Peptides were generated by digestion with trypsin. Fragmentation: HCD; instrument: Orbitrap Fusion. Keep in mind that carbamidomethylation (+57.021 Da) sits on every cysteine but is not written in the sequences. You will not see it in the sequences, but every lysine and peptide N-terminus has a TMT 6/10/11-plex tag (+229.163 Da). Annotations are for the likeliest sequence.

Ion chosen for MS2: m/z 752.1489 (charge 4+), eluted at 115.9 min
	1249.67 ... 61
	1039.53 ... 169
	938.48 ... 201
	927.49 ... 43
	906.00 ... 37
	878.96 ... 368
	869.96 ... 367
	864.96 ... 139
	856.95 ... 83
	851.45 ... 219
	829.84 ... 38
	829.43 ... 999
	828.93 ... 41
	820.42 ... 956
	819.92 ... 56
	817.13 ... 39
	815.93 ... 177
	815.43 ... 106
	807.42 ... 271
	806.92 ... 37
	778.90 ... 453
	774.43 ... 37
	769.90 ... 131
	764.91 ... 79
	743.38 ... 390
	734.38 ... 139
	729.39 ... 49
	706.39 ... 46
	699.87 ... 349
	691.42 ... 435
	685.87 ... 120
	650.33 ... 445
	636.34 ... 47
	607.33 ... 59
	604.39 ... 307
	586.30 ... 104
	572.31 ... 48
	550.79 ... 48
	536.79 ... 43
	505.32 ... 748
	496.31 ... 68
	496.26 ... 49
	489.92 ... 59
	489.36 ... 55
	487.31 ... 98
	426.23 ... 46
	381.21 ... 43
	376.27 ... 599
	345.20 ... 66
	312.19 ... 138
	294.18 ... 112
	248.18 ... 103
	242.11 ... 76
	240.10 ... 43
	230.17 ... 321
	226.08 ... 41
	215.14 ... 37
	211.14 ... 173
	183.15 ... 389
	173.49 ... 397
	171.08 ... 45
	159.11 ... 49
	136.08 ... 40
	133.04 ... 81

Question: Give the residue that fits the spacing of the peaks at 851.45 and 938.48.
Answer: The difference is 87.03, which corresponds to serine (S), residue mass 87.03.

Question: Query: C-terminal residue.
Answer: Lysine, written K.

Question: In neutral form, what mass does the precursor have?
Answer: From (m/z − 1.00728) × 4 we get 3004.566 Da.

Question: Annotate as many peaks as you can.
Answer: 133.04 (C(cam) immonium), 183.15 (PI-CO internal), 211.14 (PI internal), 215.14 (IT internal), 230.17 (whole tag), 294.18 (y3-NH3++), 312.19 (PIT internal), 376.27 (y1), 426.23 (y5++), 487.31 (y2-H2O), 505.32 (y2), 550.79 (b7++), 586.30 (b8++), 604.39 (y3), 650.33 (b9++), 691.42 (y4), 699.87 (b10++), 734.38 (b11-H2O++), 743.38 (b11++), 769.90 (b12-H2O++), 778.90 (b12++), 829.43 (b13++), 851.45 (y5), 869.96 (b14-H2O++), 878.96 (b14++), 927.49 (b15++), 938.48 (y6), 1039.53 (y7), 1249.67 (y9)

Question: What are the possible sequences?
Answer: ETSRPNWAQVSATVPITSCSVEK
Estimated probability: 99%

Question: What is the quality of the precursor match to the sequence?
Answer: The mass error is -1.0 ppm, as the calculated m/z is 752.1496.